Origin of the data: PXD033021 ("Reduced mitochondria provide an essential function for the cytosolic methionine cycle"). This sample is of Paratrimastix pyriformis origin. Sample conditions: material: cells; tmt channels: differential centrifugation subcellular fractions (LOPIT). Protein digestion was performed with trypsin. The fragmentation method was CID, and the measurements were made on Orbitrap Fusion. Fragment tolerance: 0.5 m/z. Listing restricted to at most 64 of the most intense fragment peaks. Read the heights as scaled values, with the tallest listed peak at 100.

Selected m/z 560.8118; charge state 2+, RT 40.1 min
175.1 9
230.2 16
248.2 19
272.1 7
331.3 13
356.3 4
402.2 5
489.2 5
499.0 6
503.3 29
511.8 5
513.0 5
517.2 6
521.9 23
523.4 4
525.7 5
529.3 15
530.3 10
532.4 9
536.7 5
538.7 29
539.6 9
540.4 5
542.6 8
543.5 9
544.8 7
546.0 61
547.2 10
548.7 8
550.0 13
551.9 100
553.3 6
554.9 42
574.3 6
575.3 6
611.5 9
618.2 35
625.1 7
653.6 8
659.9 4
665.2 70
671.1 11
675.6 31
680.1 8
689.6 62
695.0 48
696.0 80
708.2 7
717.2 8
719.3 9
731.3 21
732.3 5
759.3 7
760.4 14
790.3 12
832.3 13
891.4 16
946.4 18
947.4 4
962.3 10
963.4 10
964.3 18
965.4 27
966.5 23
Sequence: [TMT6plex]-TASEITNR, probability 99%
Chemical formula: C43[13C]4H82N13[15N]O17
Monoisotopic mass: 1119.6087 Da
Precursor error: +0.3 ppm
Source protein: ERBB-3 BINDING PROTEIN 1 (PAPYR_8289, A0ABQ8UAZ9)
Taxon: Paratrimastix pyriformis
Measured neutral mass: 1119.609 Da
Order not shown by the fragments: none
Identified fragments:
175.1 9 y1
230.2 16 ?
248.2 19 ?
272.1 7 y2-NH3
331.3 13 ?
356.3 4 ?
402.2 5 b2
489.2 5 b3
499.0 6 ?
503.3 29 y4
511.8 5 ?
513.0 5 ?
517.2 6 ?
521.9 23 ?
523.4 4 ?
525.7 5 ?
529.3 15 ?
530.3 10 ?
532.4 9 ?
536.7 5 ?
538.7 29 ?
539.6 9 ?
540.4 5 ?
542.6 8 ?
543.5 9 ?
544.8 7 ?
546.0 61 ?
547.2 10 ?
548.7 8 ?
550.0 13 ?
551.9 100 parent-H2O(2+)
553.3 6 ?
554.9 42 ?
574.3 6 ?
575.3 6 ?
611.5 9 ?
618.2 35 b4
625.1 7 ?
653.6 8 ?
659.9 4 ?
665.2 70 ?
671.1 11 ?
675.6 31 ?
680.1 8 ?
689.6 62 ?
695.0 48 ?
696.0 80 ?
708.2 7 ?
717.2 8 ?
719.3 9 y6
731.3 21 b5
732.3 5 b5 13C
759.3 7 ?
760.4 14 ?
790.3 12 y7
832.3 13 b6
891.4 16 ?
946.4 18 b7
947.4 4 b7 13C
962.3 10 ?
963.4 10 ?
964.3 18 ?
965.4 27 ?
966.5 23 ?